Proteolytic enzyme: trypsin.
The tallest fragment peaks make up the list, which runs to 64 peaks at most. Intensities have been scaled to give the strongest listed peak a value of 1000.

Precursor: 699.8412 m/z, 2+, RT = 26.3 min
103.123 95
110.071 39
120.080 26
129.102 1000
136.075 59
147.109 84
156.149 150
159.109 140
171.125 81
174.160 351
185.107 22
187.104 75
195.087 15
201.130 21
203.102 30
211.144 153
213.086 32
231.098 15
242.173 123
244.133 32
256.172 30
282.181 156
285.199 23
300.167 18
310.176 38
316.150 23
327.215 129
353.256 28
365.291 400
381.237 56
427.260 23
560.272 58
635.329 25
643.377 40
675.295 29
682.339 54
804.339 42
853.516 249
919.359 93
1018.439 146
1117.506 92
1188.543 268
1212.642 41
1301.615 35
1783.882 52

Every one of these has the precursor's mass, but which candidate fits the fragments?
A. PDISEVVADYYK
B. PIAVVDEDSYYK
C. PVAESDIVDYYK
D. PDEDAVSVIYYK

B, namely PIAVVDEDSYYK. Totals of matched b and y ions: 3 for A, 11 for B, 2 for C and 3 for D.

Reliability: almost certain
Fragment assignments:
y2: 310.176
y4: 560.272
y5: 675.295
y6: 804.339
y7: 919.359
y8: 1018.439
y9: 1117.506
y10: 1188.543
y11: 1301.615
b2: 211.144
b3: 282.181
y1-H2O: 129.102
imm Y: 136.075